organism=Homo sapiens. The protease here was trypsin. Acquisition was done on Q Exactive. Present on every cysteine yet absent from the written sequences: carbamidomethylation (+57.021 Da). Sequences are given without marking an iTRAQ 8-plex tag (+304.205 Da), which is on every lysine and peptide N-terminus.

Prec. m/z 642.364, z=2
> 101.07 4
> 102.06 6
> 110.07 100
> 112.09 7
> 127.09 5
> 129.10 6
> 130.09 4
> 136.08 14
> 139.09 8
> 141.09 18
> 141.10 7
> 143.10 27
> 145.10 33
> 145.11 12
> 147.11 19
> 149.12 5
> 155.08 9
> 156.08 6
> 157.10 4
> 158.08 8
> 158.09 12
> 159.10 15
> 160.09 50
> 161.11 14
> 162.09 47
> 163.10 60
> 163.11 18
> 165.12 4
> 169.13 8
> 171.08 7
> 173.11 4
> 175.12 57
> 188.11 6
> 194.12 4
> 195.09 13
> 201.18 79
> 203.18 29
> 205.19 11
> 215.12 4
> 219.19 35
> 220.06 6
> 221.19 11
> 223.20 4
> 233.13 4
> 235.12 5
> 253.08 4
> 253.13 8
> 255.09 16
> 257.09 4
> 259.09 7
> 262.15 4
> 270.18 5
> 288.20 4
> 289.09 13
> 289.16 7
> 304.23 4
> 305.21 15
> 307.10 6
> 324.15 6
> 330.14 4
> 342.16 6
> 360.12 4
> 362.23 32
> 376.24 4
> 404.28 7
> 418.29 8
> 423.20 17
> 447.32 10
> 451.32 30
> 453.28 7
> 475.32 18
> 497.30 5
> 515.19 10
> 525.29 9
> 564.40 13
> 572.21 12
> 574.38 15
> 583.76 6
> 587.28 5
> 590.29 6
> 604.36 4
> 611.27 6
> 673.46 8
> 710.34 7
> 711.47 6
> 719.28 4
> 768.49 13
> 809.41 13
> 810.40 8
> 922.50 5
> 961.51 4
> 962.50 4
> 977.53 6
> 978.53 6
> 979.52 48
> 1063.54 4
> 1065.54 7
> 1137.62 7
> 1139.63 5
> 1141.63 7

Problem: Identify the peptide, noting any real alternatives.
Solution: GIVVYTGDR
Match confidence: confident, 99%

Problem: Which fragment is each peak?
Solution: 175.12: y1 | 611.27: y5 | 710.34: y6 | 809.41: y7 | 922.50: y8 | 362.23: b1 | 475.32: b2 | 574.38: b3 | 673.46: b4 | 158.09: y1-NH3 | 330.14: y3-NH3 | 447.32: a2 | 112.09: Imm-R-NH3 | 136.08: Imm-Y | 305.21: whole tag

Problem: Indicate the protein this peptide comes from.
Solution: Sodium/potassium-transporting ATPase subunit alpha-1 (ATP1A1, P05023), residues 256 to 264.

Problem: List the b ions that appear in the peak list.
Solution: b1, b2, b3 and b4.